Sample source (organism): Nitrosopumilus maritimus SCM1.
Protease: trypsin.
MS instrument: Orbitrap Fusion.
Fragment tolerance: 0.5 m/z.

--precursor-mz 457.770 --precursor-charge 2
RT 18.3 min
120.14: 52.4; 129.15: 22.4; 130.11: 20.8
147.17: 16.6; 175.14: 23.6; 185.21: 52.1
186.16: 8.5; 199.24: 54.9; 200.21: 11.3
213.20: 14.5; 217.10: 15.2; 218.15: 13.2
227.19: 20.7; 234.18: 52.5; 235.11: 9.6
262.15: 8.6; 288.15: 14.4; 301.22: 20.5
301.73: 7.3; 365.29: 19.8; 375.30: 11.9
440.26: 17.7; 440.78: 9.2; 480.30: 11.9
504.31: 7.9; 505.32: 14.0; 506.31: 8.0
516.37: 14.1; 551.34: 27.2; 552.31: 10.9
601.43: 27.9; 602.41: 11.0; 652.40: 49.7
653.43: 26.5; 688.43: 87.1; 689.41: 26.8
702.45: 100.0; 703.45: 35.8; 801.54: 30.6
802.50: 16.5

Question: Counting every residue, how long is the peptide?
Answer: 8 residues in total.

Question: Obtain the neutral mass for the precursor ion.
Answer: Take the m/z, subtract 1.00728, multiply what remains by 2, and you get 913.525 Da.

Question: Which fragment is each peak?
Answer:
* 175.14 = y1
* 288.15 = y2
* 375.30 = y3
* 504.31 = y4
* 601.43 = y5
* 301.22 = y5²⁺
* 688.43 = y6
* 801.54 = y7
* 227.19 = b2
* 199.24 = a2
* 602.41 = y5 13C
* 689.41 = y6 13C
* 802.50 = y7 13C

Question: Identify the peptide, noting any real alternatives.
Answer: LISPESLR (confidence 99%)

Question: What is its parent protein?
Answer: Aspartate carbamoyltransferase catalytic subunit (pyrB, A9A2Q5), residues 186 to 193.

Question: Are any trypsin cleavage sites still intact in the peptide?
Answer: Count: 0.

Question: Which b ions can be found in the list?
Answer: b2.